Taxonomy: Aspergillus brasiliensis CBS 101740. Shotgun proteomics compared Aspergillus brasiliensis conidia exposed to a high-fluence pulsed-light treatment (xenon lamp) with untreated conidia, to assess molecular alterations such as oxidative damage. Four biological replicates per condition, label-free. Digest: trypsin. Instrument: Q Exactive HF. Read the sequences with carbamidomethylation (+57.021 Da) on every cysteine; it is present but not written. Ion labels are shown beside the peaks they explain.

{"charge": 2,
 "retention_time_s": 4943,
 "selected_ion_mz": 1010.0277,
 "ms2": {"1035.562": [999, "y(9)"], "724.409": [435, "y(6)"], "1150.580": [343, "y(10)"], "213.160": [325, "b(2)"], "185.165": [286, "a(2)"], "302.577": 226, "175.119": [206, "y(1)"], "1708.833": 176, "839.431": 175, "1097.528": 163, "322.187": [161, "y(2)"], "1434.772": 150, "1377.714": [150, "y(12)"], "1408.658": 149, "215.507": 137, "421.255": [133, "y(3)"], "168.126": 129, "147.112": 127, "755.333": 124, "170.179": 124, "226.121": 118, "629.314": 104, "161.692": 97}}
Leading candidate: VLVGSEGNLDPVDGFVVFR
Match probability: 0.99
Next best: none in contention
Modified residues: none; Molecular formula: C92H143N23O28; Calculated monoisotopic mass: 2018.0473 Da; Mass error: -3.2 ppm; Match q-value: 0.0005; From protein: L-ascorbic acid binding protein (ASPBRDRAFT_76234, A0A1L9UFU1); Organism: Aspergillus brasiliensis; Stretches of unproven order: V1-L2, V3-G7, N8-L9, P11-D13, G14-V16